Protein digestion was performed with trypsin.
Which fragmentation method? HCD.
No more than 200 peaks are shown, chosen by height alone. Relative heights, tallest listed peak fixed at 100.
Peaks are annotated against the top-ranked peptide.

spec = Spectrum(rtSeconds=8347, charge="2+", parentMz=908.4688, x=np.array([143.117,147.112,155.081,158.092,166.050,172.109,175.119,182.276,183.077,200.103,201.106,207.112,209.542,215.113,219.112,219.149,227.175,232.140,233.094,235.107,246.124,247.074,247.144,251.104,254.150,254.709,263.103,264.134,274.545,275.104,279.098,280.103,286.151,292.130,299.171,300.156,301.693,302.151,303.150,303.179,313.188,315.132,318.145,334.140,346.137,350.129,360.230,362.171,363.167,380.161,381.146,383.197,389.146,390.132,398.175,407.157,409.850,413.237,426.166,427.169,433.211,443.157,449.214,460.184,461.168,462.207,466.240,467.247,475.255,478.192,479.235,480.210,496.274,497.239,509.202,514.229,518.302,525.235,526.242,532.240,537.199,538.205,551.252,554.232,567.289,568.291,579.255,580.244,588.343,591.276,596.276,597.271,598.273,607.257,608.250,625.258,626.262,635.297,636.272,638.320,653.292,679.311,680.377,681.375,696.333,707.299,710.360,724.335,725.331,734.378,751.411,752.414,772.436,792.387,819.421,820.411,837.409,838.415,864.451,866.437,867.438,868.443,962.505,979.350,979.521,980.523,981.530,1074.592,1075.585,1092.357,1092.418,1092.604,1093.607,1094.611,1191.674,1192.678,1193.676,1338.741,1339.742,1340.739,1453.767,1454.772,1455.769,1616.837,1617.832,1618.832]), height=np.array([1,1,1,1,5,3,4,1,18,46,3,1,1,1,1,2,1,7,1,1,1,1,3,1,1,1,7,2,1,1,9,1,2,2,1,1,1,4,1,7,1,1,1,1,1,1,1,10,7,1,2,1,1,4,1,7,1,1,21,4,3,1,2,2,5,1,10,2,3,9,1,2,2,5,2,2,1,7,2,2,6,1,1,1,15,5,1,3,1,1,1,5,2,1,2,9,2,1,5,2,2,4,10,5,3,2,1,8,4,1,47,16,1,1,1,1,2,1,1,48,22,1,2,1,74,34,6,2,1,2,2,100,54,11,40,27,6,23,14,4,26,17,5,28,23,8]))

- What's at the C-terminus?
  R (arginine).

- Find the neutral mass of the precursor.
  (m/z − 1.00728) × 2 = 1814.923 Da.

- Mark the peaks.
  175.12 = y1 +R, 232.14 = y2 +G, 303.18 = y3 +A, 466.24 = y4 +Y, 567.29 = y5 +T, 680.38 = y6 +L, 751.41 = y7 +A, 866.44 = y8 +D, 979.52 = y9 +L, 1092.60 = y10 +I, 1191.67 = y11 +V, 1338.74 = y12 +F, 1453.77 = y13 +D, 1616.84 = y14 +Y, 200.10 = b2 +AQ, 363.17 = b3 +Y, 478.19 = b4 +D, 625.26 = b5 +F, 724.34 = b6 +V, 837.41 = b7 +I, 158.09 = y1-NH3, 215.11 = y2-NH3, 286.15 = y3-NH3, 449.21 = y4-NH3, 734.38 = y7-NH3, 1074.59 = y10-H2O, 183.08 = b2-NH3, 346.14 = b3-NH3, 460.18 = b4-H2O, 461.17 = b4-NH3, 607.26 = b5-H2O, 707.30 = b6-NH3, 172.11 = a2, 597.27 = a5, 696.33 = a6, 207.11 = int. YA-CO, 219.15 = int. FV-CO, 227.18 = int. IL, 235.11 = int. YA, 247.14 = int. FV, 251.10 = int. YD-CO, 263.10 = int. DF, 264.13 = int. QY-CO, 279.10 = int. YD, 292.13 = int. QY, 300.16 = int. LDA, 360.23 = int. FVI, 362.17 = int. DFV, 407.16 = int. QYD, 413.24 = int. ILDA, 426.17 = int. YDF, 475.26 = int. DFVI, 525.24 = int. YDFV, 201.11 = b2 13C, 280.10 = int. YD 13C, 427.17 = int. YDF 13C, 467.25 = y4 13C, 526.24 = int. YDFV 13C, 568.29 = y5 13C, 598.27 = a5 13C, 626.26 = b5 13C, 681.38 = y6 13C, 752.41 = y7 13C, 838.42 = b7 13C, 867.44 = y8 13C, 868.44 = y8 13C2, 980.52 = y9 13C, 981.53 = y9 13C2, 1093.61 = y10 13C, 1094.61 = y10 13C2, 1192.68 = y11 13C, 1193.68 = y11 13C2, 1339.74 = y12 13C, 1340.74 = y12 13C2, 1454.77 = y13 13C, 1455.77 = y13 13C2, 1617.83 = y14 13C, 1618.83 = y14 13C2

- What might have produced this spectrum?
  #1 AQYDFVILDALTYAGR, probability 99%

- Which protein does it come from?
  dTDP-glucose 4,6-dehydratase (B9G79_09740, A0A1Z3N8N3, Bdellovibrio bacteriovorus), residues 30 to 45.